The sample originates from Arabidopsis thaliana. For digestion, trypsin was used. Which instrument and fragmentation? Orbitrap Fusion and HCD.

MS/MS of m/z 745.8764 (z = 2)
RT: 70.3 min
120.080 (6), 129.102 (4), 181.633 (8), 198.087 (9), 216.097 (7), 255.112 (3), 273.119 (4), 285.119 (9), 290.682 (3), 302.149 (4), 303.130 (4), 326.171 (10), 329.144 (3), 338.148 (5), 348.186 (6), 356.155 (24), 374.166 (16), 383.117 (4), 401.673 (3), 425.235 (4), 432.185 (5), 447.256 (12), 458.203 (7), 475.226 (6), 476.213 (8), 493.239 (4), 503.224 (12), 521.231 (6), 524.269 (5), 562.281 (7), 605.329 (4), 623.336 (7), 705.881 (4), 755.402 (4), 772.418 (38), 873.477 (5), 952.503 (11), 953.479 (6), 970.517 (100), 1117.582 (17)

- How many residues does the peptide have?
  It contains 14 residues.

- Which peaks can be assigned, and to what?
  immonium F = 120.08, y1-18 = 129.10, internal NT-18 = 198.09, internal NT = 216.10, b3-18 = 255.11, b3 = 273.12, internal SNT-18 = 285.12, internal SNT = 303.13, internal PLD = 326.17, y3 = 348.19, b4-18 = 356.16, b4 = 374.17, internal PLDV = 425.24, y4 = 447.26, a5 = 493.24, b5-18 = 503.22, b5 = 521.23, internal PTPLD = 524.27, y5 = 562.28, internal PTPLDV = 623.34, y7-17 = 755.40, y7 = 772.42, y8 = 873.48, y9-18 = 952.50, y9-17 = 953.48, y9 = 970.52, y10 = 1117.58

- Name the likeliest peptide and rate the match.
  #1 ASNTFPTPLDVSNK - high

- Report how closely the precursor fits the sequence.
  That is an error of -2.0 ppm, since the calculated m/z is 745.8779.